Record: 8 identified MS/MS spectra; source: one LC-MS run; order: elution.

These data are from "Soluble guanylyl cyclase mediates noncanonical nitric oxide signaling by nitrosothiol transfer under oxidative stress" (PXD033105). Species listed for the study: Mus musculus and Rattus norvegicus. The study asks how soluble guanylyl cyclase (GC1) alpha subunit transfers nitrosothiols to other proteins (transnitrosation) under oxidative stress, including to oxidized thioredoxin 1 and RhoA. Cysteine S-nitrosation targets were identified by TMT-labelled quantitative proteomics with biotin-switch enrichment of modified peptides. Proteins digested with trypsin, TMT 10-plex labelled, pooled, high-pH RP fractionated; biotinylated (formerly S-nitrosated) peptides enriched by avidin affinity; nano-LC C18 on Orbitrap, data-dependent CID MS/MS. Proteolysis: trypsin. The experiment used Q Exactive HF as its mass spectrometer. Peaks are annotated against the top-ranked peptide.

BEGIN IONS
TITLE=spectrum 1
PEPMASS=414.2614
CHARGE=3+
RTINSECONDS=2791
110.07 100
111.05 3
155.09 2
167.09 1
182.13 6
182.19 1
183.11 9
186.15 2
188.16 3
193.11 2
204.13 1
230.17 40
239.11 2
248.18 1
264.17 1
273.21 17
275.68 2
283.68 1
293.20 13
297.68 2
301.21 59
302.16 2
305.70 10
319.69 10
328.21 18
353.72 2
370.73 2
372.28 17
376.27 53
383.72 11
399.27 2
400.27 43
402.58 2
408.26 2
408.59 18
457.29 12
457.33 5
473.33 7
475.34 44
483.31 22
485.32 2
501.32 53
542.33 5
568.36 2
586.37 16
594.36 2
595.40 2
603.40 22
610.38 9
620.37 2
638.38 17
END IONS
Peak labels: 110.07 = Imm-H, 230.17 = whole tag, 239.11 = int(TH), 273.21 = a1, 301.21 = b1, 319.69 = b4²⁺, 370.73 = y4²⁺, 372.28 = a2, 376.27 = y1, 383.72 = b5²⁺, 400.27 = b2, 408.26 = precursor-H2O³⁺, 408.59 = precursor-NH3³⁺, 457.33 = y2-H2O, 473.33 = a3, 475.34 = y2, 483.31 = b3-H2O, 501.32 = b3, 586.37 = y3-NH3, 603.40 = y3, 610.38 = a4, 620.37 = b4-H2O, 638.38 = b4
Possible peptides:
1. [TMT6plex]-AVTHQVK[TMT6plex] | 99%

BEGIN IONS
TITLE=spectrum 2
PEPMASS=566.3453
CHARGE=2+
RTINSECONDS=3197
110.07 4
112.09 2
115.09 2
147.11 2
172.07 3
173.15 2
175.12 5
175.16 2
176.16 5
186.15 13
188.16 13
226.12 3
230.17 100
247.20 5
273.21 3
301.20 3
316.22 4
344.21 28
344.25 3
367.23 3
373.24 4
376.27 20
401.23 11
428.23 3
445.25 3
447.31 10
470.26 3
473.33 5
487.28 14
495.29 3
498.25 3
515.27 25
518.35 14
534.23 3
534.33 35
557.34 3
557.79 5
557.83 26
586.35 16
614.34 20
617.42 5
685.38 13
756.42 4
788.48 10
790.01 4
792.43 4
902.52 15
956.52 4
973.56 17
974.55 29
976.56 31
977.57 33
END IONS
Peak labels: 230.17 = whole tag, 316.22 = a1, 344.21 = b1, 373.24 = a2, 376.27 = y1, 401.23 = b2, 447.31 = y2, 487.28 = a3, 498.25 = b3-NH3, 515.27 = b3, 518.35 = y3, 557.34 = precursor-H2O²⁺, 557.83 = precursor-NH3²⁺, 586.35 = a4, 614.34 = b4, 617.42 = y4, 685.38 = b5, 756.42 = b6, 788.48 = y6
Possible peptides:
1. [TMT6plex]-NGNVAAK[TMT6plex] | 99%

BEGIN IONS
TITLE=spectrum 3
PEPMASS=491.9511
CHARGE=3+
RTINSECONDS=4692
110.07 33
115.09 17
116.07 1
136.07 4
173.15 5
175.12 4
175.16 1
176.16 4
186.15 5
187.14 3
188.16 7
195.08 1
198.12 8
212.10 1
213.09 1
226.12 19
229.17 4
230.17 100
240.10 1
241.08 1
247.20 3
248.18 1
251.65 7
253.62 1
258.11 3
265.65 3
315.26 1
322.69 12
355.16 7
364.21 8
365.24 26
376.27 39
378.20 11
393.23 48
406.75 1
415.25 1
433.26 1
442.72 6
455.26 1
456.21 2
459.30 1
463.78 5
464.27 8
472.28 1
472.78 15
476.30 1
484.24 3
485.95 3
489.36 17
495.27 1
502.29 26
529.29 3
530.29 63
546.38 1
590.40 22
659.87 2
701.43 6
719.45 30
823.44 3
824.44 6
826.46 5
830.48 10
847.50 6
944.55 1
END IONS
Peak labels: 110.07 = Imm-H, 136.07 = Imm-Y, 198.12 = int(PQ-CO), 226.12 = int(PQ), 230.17 = whole tag, 240.10 = int(QE-H2O), 258.11 = int(QE), 265.65 = b2²⁺, 355.16 = int(PQE), 365.24 = a1, 376.27 = y1, 378.20 = b4²⁺, 393.23 = b1, 415.25 = y5-H2O²⁺, 442.72 = b5²⁺, 456.21 = int(PQET), 463.78 = y6-H2O²⁺, 464.27 = y6-NH3²⁺, 472.78 = y6²⁺, 484.24 = b6-H2O²⁺, 485.95 = precursor-H2O³⁺, 489.36 = y2, 502.29 = a2, 530.29 = b2, 590.40 = y3, 701.43 = y4-H2O, 719.45 = y4, 830.48 = y5-NH3, 847.50 = y5, 944.55 = y6
Possible peptides:
1. [TMT6plex]-YHPQETLK[TMT6plex] | 99%

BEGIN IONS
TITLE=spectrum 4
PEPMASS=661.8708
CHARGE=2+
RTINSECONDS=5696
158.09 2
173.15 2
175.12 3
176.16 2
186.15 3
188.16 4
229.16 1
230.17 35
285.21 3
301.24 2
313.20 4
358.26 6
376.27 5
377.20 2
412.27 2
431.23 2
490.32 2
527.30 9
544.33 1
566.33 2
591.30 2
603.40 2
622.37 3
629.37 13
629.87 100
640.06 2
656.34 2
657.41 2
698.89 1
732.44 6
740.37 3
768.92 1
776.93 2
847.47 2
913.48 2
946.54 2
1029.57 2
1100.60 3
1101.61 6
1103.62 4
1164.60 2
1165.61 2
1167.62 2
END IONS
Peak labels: 230.17 = whole tag, 358.26 = y1-H2O, 376.27 = y1, 377.20 = b1, 412.27 = b2-CH4SO, 490.32 = y2, 527.30 = b3-CH4SO, 591.30 = b3, 603.40 = y3, 629.87 = precursor-CH4SO²⁺, 656.34 = b4-CH4SO, 732.44 = y4, 847.47 = y5, 946.54 = y6
Possible peptides:
1. [TMT6plex]-M[Oxidation]VDELNK[TMT6plex] | 90%

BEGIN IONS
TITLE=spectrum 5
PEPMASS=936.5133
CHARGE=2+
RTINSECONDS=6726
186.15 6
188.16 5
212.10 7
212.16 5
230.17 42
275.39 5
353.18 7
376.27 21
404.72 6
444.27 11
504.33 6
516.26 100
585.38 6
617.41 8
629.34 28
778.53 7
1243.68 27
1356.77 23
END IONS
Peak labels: 212.10 = int(PN), 230.17 = whole tag, 376.27 = y1, 504.33 = y2, 516.26 = b4, 617.41 = y3, 629.34 = b5, 1243.68 = y9, 1356.77 = y10
Possible peptides:
1. [TMT6plex]-GGGDLPNSQEALQK[TMT6plex] | 90%

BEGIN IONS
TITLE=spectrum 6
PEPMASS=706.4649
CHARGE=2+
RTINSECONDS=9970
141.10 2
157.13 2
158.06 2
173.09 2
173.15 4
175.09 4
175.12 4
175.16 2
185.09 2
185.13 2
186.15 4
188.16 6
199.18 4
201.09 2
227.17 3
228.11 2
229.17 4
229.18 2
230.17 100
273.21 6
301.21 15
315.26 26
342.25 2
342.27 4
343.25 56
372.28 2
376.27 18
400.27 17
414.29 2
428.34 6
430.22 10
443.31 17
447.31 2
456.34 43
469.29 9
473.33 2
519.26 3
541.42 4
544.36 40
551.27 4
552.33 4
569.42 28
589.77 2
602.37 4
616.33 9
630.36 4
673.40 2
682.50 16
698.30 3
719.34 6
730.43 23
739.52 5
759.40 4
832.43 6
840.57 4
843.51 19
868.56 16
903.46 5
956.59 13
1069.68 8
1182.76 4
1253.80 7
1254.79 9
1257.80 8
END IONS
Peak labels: 199.18 = int(LI-CO), 227.17 = int(LI), 230.17 = whole tag, 315.26 = a1, 343.25 = b1, 376.27 = y1, 428.34 = a2, 447.31 = y2, 456.34 = b2, 541.42 = a3, 544.36 = y3, 569.42 = b3, 673.40 = y4, 682.50 = b4, 730.43 = y5, 739.52 = b5, 840.57 = a6, 843.51 = y6, 868.56 = b6, 956.59 = y7, 1069.68 = y8
Possible peptides:
1. [TMT6plex]-LLILGEPAK[TMT6plex] | 99%

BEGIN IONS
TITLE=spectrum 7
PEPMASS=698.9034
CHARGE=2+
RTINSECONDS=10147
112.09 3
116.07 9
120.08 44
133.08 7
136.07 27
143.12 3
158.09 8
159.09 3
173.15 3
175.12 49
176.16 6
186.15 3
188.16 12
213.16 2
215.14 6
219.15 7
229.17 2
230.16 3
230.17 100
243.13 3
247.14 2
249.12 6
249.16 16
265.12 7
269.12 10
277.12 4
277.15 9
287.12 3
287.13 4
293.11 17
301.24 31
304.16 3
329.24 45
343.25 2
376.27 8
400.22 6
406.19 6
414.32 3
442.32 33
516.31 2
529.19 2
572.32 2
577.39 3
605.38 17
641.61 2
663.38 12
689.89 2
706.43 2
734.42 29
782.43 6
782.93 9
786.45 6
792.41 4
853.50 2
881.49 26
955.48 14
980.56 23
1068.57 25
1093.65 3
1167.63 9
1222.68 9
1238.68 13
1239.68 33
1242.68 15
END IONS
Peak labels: 112.09 = Imm-R-NH3, 120.08 = Imm-F, 136.07 = Imm-Y, 158.09 = y1-NH3, 175.12 = y1, 213.16 = int(VL), 215.14 = int(LE-CO), 219.15 = int(FV-CO), 230.17 = whole tag, 243.13 = int(LE), 247.14 = int(FV), 249.12 = int(EF-CO), 249.16 = int(LY-CO), 265.12 = int(YE-CO), 277.12 = int(EF), 277.15 = int(LY), 287.13 = y2-NH3, 293.11 = int(YE), 301.24 = a1, 304.16 = y2, 329.24 = b1, 400.22 = y3-NH3, 406.19 = int(LYE), 414.32 = a2, 442.32 = b2, 516.31 = y4, 577.39 = a3, 605.38 = b3, 663.38 = y5, 689.89 = precursor-H2O²⁺, 706.43 = a4, 734.42 = b4, 792.41 = y6, 853.50 = a5, 881.49 = b5, 955.48 = y7, 980.56 = b6, 1068.57 = y8, 1093.65 = b7, 1222.68 = b8
Possible peptides:
1. [TMT6plex]-VLYEFVLER | 99%

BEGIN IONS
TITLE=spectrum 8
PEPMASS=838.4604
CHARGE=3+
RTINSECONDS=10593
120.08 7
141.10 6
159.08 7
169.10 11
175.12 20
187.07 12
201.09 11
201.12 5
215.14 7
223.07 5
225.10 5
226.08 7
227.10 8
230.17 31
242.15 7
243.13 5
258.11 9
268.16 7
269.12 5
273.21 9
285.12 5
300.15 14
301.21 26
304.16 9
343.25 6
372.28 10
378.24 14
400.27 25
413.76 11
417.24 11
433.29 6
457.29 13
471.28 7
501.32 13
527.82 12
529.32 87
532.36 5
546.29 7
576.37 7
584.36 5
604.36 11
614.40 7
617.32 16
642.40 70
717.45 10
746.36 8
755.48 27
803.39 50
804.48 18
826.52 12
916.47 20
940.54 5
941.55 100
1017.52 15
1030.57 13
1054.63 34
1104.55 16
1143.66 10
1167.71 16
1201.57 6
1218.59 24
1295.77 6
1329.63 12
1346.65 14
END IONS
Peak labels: 159.08 = int(AD-CO), 175.12 = y1, 187.07 = int(AD), 201.09 = int(EA), 215.14 = int(TL), 230.17 = whole tag, 242.15 = int(IQ), 243.13 = int(EI), 258.11 = int(GEA), 273.21 = a1, 300.15 = int(LAD), 301.21 = b1, 304.16 = y2, 372.28 = a2, 400.27 = b2, 417.24 = y3, 501.32 = a3, 529.32 = b3, 546.29 = y4, 614.40 = a4, 617.32 = y5, 642.40 = b4, 746.36 = y6, 755.48 = b5, 803.39 = y7, 826.52 = b6, 916.47 = y8, 941.55 = b7, 1017.52 = y9, 1054.63 = b8, 1104.55 = y10, 1167.71 = b9, 1201.57 = y11-NH3, 1218.59 = y11, 1295.77 = b10, 1329.63 = y12-NH3, 1346.65 = y12
Possible peptides:
1. [TMT6plex]-AVEILADIIQNSTLGEAEIER | 99%